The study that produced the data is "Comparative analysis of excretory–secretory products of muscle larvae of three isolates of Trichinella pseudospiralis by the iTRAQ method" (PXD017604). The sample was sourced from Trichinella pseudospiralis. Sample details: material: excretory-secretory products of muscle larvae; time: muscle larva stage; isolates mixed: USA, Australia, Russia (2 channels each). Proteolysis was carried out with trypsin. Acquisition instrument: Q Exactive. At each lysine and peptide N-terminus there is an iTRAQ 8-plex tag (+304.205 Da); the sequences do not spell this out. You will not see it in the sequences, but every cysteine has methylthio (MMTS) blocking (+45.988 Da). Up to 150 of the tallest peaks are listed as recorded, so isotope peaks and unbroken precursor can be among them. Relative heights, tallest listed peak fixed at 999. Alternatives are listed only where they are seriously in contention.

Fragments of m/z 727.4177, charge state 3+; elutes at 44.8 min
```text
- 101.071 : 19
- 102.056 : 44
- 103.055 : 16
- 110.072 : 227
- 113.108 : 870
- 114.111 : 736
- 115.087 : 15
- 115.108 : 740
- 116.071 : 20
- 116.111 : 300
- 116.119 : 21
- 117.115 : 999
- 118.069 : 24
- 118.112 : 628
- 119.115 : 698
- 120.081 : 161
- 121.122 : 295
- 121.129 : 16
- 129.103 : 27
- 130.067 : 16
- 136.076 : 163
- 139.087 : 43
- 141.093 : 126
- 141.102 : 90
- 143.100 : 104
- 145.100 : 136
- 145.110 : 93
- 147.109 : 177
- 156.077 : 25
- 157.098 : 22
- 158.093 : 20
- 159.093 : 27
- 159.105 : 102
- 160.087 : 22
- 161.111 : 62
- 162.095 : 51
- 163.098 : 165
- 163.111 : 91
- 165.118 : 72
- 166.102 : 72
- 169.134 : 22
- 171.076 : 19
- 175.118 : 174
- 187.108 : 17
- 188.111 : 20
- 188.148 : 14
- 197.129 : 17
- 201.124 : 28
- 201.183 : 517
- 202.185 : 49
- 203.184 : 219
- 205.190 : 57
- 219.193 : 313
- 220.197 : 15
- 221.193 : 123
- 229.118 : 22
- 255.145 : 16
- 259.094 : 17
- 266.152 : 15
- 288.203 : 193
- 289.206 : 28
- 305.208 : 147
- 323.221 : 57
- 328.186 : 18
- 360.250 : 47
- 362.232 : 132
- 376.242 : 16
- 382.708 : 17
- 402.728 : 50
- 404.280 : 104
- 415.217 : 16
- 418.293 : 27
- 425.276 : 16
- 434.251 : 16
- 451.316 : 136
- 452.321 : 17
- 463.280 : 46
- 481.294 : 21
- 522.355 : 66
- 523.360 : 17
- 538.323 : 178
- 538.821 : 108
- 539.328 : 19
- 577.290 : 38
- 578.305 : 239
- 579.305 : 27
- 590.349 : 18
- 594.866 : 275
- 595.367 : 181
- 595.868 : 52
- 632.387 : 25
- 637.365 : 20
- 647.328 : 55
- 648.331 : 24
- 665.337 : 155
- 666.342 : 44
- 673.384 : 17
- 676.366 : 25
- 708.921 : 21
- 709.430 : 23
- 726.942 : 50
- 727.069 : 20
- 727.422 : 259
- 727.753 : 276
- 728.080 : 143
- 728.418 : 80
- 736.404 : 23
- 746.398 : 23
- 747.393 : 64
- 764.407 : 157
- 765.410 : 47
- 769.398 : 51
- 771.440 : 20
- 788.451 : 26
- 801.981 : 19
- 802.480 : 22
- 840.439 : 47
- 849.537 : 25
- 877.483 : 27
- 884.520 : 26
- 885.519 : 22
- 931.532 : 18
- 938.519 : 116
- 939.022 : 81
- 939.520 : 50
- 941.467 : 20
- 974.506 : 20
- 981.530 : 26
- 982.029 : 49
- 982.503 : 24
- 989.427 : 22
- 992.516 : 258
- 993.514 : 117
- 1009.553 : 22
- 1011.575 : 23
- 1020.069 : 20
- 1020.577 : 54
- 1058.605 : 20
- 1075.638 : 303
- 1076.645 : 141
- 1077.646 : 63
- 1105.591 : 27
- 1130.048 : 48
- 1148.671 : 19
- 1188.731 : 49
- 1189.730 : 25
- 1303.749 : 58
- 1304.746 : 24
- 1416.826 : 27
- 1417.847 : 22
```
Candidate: GTN(deam)SVLDIPEKEIR, probability 99%
PTMs: deamidation on N3 | Theoretical neutral mass: 2179.2310 Da | Precursor mass error: +0.1 ppm | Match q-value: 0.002
Matched peaks:
- y1, 175.12
- y2, 288.20
- y4, 849.54
- y4^2, 425.28
- y6, 1075.64
- y6^2, 538.32
- y7, 1188.73
- y7^2, 594.87
- y8, 1303.75
- y9, 1416.83
- y9^2, 708.92
- y11^2, 801.98
- b1, 362.23
- b2, 463.28
- b3, 578.31
- b4, 665.34
- b5, 764.41
- b6, 877.48
- b7, 992.52
- b8, 1105.59
- y1-NH3, 158.09
- y6-NH3, 1058.61
- b4-H2O, 647.33
- b5-H2O, 746.40
- b5-NH3, 747.39
- b7-H2O, 974.51
- b12-NH3^2, 938.52
- int VLD, 328.19
- int N(deam)SVL, 415.22
- imm. E, 102.06
- reporter, 113.11
- reporter, 114.11
- reporter, 115.11
- reporter, 116.11
- reporter, 116.12
- reporter, 117.12
- reporter, 118.11
- reporter, 119.12
- reporter, 121.12
- y2+i, 289.21
- y6^2+i, 538.82
- b3+i, 579.31
- y7^2+i, 595.37
- y7^2+2i, 595.87
- b4-H2O+i, 648.33
- b4+i, 666.34
- b5+i, 765.41
- y11^2+i, 802.48
- b12-NH3^2+i, 939.02
- b12-NH3^2+2i, 939.52
- b7+i, 993.51
- y6+i, 1076.65
- y6+2i, 1077.65
- y7+i, 1189.73
- y8+i, 1304.75